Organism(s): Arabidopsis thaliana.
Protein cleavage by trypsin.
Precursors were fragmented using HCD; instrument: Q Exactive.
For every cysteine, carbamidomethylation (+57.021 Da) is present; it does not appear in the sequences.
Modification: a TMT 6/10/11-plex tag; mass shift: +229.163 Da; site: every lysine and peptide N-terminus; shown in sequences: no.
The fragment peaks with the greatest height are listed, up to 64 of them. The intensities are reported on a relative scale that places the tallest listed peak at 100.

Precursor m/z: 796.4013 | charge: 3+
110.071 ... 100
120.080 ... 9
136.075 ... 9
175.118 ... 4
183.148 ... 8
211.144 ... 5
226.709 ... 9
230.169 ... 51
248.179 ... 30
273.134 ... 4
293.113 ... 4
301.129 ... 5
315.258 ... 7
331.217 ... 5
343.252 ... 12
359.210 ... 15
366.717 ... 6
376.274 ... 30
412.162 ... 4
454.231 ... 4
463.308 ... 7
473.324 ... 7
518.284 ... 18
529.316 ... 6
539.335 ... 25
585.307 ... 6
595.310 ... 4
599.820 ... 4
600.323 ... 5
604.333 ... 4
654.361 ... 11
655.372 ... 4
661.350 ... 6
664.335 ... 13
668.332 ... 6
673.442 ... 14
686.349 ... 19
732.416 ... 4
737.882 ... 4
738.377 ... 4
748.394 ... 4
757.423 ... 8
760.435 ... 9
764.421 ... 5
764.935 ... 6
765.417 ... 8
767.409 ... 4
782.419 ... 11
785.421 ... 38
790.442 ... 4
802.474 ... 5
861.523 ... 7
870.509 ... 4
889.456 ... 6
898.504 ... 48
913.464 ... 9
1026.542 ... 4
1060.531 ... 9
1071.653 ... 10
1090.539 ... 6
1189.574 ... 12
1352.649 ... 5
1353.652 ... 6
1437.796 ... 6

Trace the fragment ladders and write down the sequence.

The precursor at m/z 796.4013, charge 3+, has a neutral mass of 2386.182 Da.

y ions in order from the C-terminus, measured from water plus a proton (19.018):
y1 376.274: +357.256 = K(+229.16)
y2 539.335: +163.061 = Y
y3 654.361: +115.026 = D
y4 782.419: +128.058 = Q
y5 913.464: +131.045 = M
y6 1060.531: +147.067 = F
y7 1189.574: +129.043 = E
y8 1352.649: +163.075 = Y
Between the last y ion and the whole peptide (MH+): 1034.54 = an open gap

b-ion series, N-terminus onward, starting at 1.007 (a proton):
b1 359.210: +358.203 = E with the terminal +229.16
b3 585.307: +226.097 = possibly E + P
b4 686.349: +101.042 = T
b5 785.421: +99.072 = V
b6 898.504: +113.083 = L/I

From b 898.504, y 1352.649 and the neutral mass: 137.04 = H

Putting the steps together: E[226.097]TVLHYEFMQDYK. This is not a full sequence. Any L could be I.

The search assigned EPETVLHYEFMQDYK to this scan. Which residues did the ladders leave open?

PE weighs 226.095, for the gap of 226.097.
Total: 2386.192 Da calculated, 2386.182 Da from the precursor.

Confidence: 0.99
Identified fragments: 110.071 immonium H, 120.080 immonium F, 136.075 immonium Y, 230.169 cleaved tag, 273.134 int HY-CO, 293.113 int YE, 301.129 int HY, 331.217 a1, 359.210 b1, 376.274 y1, 518.284 b7++, 539.335 y2, 585.307 b3, 599.820 b8++, 600.323 b8++ isotope, 654.361 y3, 655.372 y3 isotope, 664.335 b9++, 668.332 b4-H2O, 686.349 b4, 737.882 b10++, 738.377 b10++ isotope, 757.423 a5, 764.421 y4-H2O, 767.409 b5-H2O, 782.419 y4, 785.421 b5, 870.509 a6, 898.504 b6, 913.464 y5, 1060.531 y6, 1189.574 y7, 1352.649 y8, 1353.652 y8 isotope